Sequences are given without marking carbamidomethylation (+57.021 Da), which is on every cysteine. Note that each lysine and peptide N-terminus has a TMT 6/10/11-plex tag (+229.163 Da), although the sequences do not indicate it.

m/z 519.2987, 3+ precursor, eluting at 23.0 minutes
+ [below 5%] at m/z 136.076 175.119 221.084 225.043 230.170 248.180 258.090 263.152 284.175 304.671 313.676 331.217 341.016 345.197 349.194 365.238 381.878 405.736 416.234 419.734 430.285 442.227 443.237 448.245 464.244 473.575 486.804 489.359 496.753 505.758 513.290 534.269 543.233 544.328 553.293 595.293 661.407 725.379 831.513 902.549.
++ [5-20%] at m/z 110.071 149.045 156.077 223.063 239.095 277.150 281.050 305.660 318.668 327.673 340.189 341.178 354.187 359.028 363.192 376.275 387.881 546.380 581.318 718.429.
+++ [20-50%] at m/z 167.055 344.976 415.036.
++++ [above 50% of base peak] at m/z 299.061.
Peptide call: DAHTALGDGIK
ID confidence: 99%
PTMs: only the fixed ones
Mass error: -1.8 ppm
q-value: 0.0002
Neutral mass: 1554.874 Da
Explained peaks:
110.07  imm H
230.17  intact tag
277.15  b3++
318.67  b4-H2O++
327.67  b4++
345.20  b1
354.19  b5-H2O++
363.19  b5++
376.28  y1
416.23  b2
419.73  b6++
448.25  b7++
489.36  y2
496.75  b8-H2O++
505.76  b8++
513.29  p-H2O+++
534.27  b9++
546.38  y3
553.29  b3
661.41  y4
718.43  y5
725.38  b5
831.51  y6
902.55  y7

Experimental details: The specimen is from Oceanidesulfovibrio marinus. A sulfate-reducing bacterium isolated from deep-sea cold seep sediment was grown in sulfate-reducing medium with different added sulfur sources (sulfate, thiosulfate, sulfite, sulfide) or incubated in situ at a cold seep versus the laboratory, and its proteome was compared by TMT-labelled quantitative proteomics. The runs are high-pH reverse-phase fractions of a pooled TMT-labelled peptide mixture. Experimental condition: run type: fraction series; strain: CS1; material: cells. Protein cleavage by trypsin. Instrument used: Q Exactive Plus. Fragmentation used: HCD.